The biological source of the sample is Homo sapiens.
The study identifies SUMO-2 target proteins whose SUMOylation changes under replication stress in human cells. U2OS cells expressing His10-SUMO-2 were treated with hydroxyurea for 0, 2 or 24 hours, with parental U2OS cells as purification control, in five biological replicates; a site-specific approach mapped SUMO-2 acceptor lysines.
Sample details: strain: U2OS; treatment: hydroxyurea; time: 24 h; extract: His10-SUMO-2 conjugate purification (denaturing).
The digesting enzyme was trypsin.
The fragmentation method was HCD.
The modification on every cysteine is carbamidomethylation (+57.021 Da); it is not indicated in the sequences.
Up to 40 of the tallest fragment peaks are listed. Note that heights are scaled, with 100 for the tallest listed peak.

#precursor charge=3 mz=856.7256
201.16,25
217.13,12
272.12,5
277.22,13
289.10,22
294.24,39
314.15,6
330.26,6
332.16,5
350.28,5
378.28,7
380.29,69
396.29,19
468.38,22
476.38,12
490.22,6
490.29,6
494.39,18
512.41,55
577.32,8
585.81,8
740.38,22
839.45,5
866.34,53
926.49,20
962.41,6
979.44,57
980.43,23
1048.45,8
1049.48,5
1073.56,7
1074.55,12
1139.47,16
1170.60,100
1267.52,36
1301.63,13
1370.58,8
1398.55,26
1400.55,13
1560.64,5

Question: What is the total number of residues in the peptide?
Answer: Its length is 20 residues.

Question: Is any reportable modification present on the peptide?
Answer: Yes. Mods: carbamylation on the N-terminus.

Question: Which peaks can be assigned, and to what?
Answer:
490.29: y4
577.32: y5
740.38: y6
839.45: y7
926.49: y8
1073.56: y9
1170.60: y10
585.81: y10²⁺
1301.63: y11
272.12: b2
866.34: b6
979.44: b7
490.22: b7²⁺
1139.47: b8
1267.52: b9
1398.55: b10
980.43: y16-H2O²⁺
962.41: b7-NH3
289.10: int CQ
314.15: int PFS-H2O
332.16: int PFS

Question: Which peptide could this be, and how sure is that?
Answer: (+43.01)-EVYRCDICQMPFSVYSTLEK
Estimated confidence: 0.99

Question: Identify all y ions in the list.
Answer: y4, y5, y6, y7, y8, y9, y10 and y11.